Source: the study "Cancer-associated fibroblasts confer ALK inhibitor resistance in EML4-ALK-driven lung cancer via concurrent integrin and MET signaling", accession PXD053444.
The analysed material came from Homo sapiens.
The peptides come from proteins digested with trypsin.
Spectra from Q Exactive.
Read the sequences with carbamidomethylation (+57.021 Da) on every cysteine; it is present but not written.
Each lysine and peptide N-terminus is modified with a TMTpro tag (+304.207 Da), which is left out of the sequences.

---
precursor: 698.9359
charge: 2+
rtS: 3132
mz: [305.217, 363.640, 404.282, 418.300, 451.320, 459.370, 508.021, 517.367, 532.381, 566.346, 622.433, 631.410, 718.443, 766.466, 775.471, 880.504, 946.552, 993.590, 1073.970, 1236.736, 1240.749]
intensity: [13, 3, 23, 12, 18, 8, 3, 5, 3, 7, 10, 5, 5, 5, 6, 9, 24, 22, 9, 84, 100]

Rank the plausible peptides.
1. VLNSLDK: secure

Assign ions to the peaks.
946.552 [b6], 404.282 [b1], 993.590 [y6], 451.320 [y1], 880.504 [y5], 566.346 [y2], 766.466 [y4], 718.443 [b4], 631.410 [b3], 517.367 [b2]

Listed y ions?
y1, y2, y4, y5 and y6.

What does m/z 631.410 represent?
What appears at m/z 631.410 is b3, namely the first 3 residues (VLN), charge 1+.

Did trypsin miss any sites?
No missed cleavages.